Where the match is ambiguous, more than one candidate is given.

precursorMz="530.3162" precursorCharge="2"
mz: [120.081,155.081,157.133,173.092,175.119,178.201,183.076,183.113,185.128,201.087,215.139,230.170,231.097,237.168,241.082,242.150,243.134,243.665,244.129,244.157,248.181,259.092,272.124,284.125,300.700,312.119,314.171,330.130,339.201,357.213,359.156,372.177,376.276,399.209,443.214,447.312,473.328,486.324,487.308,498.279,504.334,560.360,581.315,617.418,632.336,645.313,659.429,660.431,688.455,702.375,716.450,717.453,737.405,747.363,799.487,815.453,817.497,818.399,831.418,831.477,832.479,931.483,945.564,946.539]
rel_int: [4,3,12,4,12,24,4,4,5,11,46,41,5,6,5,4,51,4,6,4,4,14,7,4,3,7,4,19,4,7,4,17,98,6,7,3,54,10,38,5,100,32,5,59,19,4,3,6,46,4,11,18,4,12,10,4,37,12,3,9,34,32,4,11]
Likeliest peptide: IEEALQK[TMT6plex]
Probability correct: 50%
Also possible: LEEALQK[TMT6plex] (prob. 50%)
Precursor neutral mass: 1058.618 Da
Assignments, taking the likeliest candidate: internal AL-CO 157.133 | internal EA-CO 173.092 | internal EA-H2O 183.076 | internal AL 185.128 | internal EA 201.087 | a2 215.139 | cleaved tag 230.170 | internal EE-CO 231.097 | internal EE-H2O 241.082 | internal LQ 242.150 | b2 243.134 | internal EE 259.092 | internal EEA-H2O 312.119 | internal EAL 314.171 | internal EEA 330.130 | b3 372.177 | y1 376.276 | b4 443.214 | y2-H2O 486.324 | y2-NH3 487.308 | y2 504.334 | y3 617.418 | y4 688.455 | y5-H2O 799.487 | y5 817.497 | y6 946.539

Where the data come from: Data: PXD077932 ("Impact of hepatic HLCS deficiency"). The sample comes from Mus musculus. Digestion enzyme: trypsin. The peptide ions were fragmented by HCD; the mass spectrometer was Orbitrap Fusion Lumos.